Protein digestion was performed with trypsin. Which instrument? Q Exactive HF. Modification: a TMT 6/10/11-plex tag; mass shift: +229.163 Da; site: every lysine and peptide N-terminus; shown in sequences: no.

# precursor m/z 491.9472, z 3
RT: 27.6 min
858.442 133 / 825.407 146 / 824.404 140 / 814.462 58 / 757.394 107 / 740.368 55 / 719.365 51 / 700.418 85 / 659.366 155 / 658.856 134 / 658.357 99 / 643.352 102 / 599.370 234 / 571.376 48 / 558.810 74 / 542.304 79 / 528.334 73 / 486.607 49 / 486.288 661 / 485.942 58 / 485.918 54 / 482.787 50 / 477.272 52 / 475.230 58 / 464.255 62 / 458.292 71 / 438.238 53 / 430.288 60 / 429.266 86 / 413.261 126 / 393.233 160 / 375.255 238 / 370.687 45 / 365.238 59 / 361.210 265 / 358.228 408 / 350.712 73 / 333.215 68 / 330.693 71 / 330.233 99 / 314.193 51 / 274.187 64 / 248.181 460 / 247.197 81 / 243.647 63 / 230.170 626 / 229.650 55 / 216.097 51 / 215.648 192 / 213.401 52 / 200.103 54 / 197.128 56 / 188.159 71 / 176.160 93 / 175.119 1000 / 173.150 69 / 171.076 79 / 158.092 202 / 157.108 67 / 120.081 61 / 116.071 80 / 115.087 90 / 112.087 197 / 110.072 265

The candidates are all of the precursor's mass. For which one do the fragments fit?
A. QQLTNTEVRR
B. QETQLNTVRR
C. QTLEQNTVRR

(A)

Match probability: 0.99
Fragment matches: 175.12: y1, 430.29: y3, 215.65: y3²⁺, 330.69: y5²⁺, 438.24: y7²⁺, 558.81: y9²⁺, 358.23: b1, 486.29: b2, 599.37: b3, 700.42: b4, 814.46: b5, 157.11: y1-H2O, 158.09: y1-NH3, 314.19: y2-NH3, 413.26: y3-NH3, 542.30: y4-NH3, 643.35: y5-NH3, 757.39: y6-NH3, 858.44: y7-NH3, 330.23: a1, 458.29: a2, 571.38: a3, 485.94: precursor-H2O³⁺, 216.10: TN internal, 112.09: immonium R-NH3, 230.17: cleaved tag